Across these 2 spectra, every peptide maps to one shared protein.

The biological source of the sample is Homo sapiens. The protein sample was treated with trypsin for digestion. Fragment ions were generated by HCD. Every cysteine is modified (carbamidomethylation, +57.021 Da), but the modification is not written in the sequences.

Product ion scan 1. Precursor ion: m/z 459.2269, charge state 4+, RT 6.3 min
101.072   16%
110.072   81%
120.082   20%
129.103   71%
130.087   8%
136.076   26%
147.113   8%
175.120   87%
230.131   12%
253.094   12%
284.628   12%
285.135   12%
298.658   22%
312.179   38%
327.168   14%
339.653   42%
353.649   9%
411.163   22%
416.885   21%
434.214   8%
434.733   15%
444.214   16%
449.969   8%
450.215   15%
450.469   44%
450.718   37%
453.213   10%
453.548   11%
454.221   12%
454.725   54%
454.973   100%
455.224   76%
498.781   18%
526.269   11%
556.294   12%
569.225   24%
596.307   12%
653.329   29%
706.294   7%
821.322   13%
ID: QEGRDHDKSKGHFHR
Posterior probability: 0.99
Fragment matches: 101.072 is a1 | 110.072 is Imm-H | 120.082 is Imm-F | 175.120 is y1 | 230.131 is y3^2+ | 253.094 is DH internal | 284.628 is b5-H2O^2+ | 285.135 is HF internal | 298.658 is y4^2+ | 312.179 is y2 | 327.168 is y5^2+ | 353.649 is b6-NH3^2+ | 411.163 is b7-NH3^2+ | 416.885 is y10^3+ | 434.733 is y7^2+ | 454.725 is parent-H2O^4+ | 454.973 is parent-NH3^4+ | 455.224 is y11^3+ | 498.781 is y8^2+ | 526.269 is y13^3+ | 556.294 is y9^2+ | 596.307 is y4 | 653.329 is y5 | 706.294 is b6-NH3 | 821.322 is b7-NH3

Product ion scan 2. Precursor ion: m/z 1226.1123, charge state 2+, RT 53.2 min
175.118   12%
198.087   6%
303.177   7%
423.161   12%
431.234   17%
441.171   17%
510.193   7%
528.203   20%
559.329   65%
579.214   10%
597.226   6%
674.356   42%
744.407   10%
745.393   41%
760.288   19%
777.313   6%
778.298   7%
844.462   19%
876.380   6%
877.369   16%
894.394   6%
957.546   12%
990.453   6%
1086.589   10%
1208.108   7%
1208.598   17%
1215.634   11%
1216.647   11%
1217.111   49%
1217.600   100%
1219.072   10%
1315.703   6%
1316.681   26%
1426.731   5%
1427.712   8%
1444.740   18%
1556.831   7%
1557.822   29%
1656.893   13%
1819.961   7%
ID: QGGSQSSYVLQTEELVAN[Deamidated]KQQR
Posterior probability: 0.99
Fragment matches: 175.118 is y1 | 303.177 is y2 | 431.234 is y3 | 441.171 is b5-NH3 | 528.203 is b6-NH3 | 559.329 is y4 | 674.356 is y5 | 745.393 is y6 | 777.313 is b8-H2O | 778.298 is b8-NH3 | 844.462 is y7 | 876.380 is b9-H2O | 877.369 is b9-NH3 | 894.394 is b9 | 957.546 is y8 | 990.453 is b10-NH3 | 1086.589 is y9 | 1215.634 is y10 | 1216.647 is y10 13C | 1217.111 is parent-H2O^2+ | 1217.600 is parent-NH3^2+ | 1316.681 is y11 | 1426.731 is y12-H2O | 1427.712 is y12-NH3 | 1444.740 is y12 | 1557.822 is y13 | 1656.893 is y14 | 1819.961 is y15

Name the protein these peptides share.
Semenogelin-1 (SEMG1, P04279).

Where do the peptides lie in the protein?
QEGRDHDKSKGHFHR (111-125), QGGSQSSYVLQTEELVANKQQR (187-208).

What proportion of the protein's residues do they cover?
Residues covered: 37; residues in the protein: 462; coverage: 8%.